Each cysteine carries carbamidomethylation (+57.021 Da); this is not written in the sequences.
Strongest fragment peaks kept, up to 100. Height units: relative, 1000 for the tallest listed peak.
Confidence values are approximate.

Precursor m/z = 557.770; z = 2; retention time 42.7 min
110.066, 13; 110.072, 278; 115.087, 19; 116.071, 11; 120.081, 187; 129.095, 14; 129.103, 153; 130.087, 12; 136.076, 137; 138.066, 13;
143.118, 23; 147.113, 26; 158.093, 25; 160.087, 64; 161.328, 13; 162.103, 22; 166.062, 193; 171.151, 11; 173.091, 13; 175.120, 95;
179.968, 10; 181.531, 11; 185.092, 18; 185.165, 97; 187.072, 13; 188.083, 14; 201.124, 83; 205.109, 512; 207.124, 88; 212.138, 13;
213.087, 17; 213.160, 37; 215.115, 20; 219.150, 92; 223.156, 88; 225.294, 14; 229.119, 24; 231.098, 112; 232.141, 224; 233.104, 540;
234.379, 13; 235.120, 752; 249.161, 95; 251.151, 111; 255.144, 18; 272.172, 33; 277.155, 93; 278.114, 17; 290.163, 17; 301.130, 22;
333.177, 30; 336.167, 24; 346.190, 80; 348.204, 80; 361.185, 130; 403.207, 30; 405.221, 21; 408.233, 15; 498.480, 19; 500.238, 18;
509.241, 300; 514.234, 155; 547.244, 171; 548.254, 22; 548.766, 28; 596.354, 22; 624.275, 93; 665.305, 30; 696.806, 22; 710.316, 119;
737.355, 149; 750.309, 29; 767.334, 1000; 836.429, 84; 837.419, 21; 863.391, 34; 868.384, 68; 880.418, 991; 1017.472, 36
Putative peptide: PHLGYGEEGR [99%]
Theoretical neutral mass: 1113.5203 Da; Intensity explained: 58%; Bond coverage: 8 of 9; Organism: Homo sapiens; Neutral mass: 1113.525 Da; Order not shown by the fragments: G6-E7
What each peak is: y7+ at 767.33; y8+ at 880.42; b2+ at 235.12; y9++ at 509.24; imm(H) at 110.07; y2+ at 232.14; y5+ at 547.24; imm(Y) at 136.08; y3+ at 361.19; y6+ at 710.32; internal HL at 251.15; y1+ at 175.12; a2+ at 207.12; internal HL-CO at 223.16; b3+ at 348.20; y9+ at 1017.47; y8-NH3+ at 863.39; y7-NH3+ at 750.31; parent-H2O++ at 548.77; y1-NH3+ at 158.09; b4+ at 405.22; y2-NH3+ at 215.12; y9-H2O++ at 500.24; internal GYG at 278.11; internal GE at 187.07

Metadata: Source organism: Homo sapiens. Note that fragmentation was by HCD.